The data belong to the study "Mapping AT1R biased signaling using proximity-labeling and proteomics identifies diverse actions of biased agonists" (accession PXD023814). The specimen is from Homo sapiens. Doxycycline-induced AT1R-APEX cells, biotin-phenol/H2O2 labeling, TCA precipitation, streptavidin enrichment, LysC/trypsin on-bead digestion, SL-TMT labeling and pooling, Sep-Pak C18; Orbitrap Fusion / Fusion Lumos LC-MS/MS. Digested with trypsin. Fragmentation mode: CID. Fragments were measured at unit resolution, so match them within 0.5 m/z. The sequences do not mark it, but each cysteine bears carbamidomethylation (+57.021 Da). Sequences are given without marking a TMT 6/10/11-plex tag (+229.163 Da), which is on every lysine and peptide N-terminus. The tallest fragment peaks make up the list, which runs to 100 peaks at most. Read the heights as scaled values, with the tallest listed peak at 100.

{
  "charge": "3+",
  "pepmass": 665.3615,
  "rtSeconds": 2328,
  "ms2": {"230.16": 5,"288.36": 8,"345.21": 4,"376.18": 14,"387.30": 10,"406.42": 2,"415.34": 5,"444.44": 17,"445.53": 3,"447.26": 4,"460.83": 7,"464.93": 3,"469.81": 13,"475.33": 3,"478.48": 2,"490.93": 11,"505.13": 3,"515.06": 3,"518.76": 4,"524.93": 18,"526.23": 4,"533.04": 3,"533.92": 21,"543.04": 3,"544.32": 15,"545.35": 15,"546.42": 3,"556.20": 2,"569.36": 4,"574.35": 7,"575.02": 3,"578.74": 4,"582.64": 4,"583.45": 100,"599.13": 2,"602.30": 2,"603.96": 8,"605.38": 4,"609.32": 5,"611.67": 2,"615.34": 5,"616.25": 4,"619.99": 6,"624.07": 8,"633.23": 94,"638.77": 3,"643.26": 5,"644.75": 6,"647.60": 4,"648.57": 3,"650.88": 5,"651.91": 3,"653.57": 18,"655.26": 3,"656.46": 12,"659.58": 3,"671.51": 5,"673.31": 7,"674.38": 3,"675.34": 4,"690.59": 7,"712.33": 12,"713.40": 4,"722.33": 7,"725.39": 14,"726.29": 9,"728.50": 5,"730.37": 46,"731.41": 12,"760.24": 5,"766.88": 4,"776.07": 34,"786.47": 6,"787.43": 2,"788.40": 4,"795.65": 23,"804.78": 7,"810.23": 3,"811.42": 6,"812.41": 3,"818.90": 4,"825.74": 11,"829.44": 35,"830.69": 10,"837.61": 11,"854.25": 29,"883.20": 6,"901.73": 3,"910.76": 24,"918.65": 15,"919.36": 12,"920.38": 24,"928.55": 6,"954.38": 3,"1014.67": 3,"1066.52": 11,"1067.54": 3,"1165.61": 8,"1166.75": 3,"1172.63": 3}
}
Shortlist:
1. DTYLDTQVVGQTGVIR | 0.99
PTMs: only the fixed ones | Formula: C84[13C]4H145N22[15N]O29 | Intensity explained: 64% | Bond coverage: 14 of 15 | Protein: Transcription elongation factor SPT5 (SUPT5H, O00267) | Taxon: Homo sapiens | Neutral mass: 1993.063 Da | Order taken from the database: T2-Y3
Marked peaks: 288.36 y2+; 345.21 b1+; 387.30 y3+; 444.44 y4+; 445.53 y4+ M+1; 469.81 b6++; 533.92 b7++; 545.35 y5+; 546.42 y5+ M+1; 583.45 b8++; 609.32 b3+; 633.23 b9++; 656.46 y6-NH3+; 673.31 y6+; 674.38 y6+ M+1; 712.33 y7-H2O+; 722.33 b4+; 725.39 b11++; 730.37 y7+; 731.41 y7+ M+1; 776.07 b12++; 795.65 b13-H2O++; 825.74 y15++; 829.44 y8+; 837.61 b5+; 854.25 b14++; 910.76 b15++; 920.38 b6-H2O+; 928.55 y9+; 1066.52 b7+; 1067.54 b7+ M+1; 1165.61 b8+; 1166.75 b8+ M+1